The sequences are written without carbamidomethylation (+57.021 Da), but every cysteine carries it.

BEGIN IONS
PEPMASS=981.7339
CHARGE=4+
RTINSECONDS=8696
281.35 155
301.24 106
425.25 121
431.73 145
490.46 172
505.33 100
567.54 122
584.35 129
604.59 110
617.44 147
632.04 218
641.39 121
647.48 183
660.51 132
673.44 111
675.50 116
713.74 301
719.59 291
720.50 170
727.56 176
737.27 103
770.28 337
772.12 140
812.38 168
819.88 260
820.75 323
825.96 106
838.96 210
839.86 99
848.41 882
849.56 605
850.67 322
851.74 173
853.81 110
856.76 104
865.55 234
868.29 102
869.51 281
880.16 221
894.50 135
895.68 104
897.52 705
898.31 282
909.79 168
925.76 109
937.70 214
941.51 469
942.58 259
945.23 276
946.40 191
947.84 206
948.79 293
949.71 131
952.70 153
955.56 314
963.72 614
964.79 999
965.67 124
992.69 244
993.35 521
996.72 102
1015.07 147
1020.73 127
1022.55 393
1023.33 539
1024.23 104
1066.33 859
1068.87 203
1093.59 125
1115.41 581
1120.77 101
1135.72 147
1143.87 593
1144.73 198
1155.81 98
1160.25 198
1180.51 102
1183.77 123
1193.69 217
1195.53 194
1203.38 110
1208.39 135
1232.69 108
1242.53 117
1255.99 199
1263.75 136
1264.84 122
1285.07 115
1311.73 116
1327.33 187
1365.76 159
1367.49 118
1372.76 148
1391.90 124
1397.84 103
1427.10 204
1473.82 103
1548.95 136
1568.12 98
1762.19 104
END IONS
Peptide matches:
#1 ALCGFTEAAAQAAYLVGVSDPNSQAGQQGLVEPTQ(+0.98)FAR: 0.40
#2 ALCGFTEAAAQAAYLVGVSDPN(+0.98)SQAGQQGLVEPTQFAR: 0.15
#3 ALCGFTEAAAQAAYLVGVSDPNSQAGQ(+0.98)QGLVEPTQFAR: 0.10
#4 ALCGFTEAAAQAAYLVGVSDPNSQAGQQ(+0.98)GLVEPTQFAR: 0.05
#5 other: 0.30
Too few site-determining ions to place the modification firmly.
Precursor neutral mass: 3922.906 Da
Labelled peaks, taking the likeliest candidate: 948.79 [y8]; 1022.55 [y19++]; 1066.33 [y20++]; 1115.41 [y21++]; 1193.69 [y23++]; 1367.49 [y26++]; 1762.19 [y34++]; 992.69 [b10]; 1120.77 [b11]; 713.74 [b14++]; 770.28 [b15++]; 848.41 [b17++]; 949.71 [y8 isotope]

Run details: The sample is from Homo sapiens. Conditions of this sample: material: carotid atherosclerotic plaque tissue; clinical group: carotid atherosclerosis; method: SDS-PAGE in-gel tryptic digest, label-free LC-MS/MS; fraction: gel band 5. The protein sample was treated with trypsin for digestion. Ion dissociation was performed by CID. MS2 resolution: low (0.5 m/z tolerance).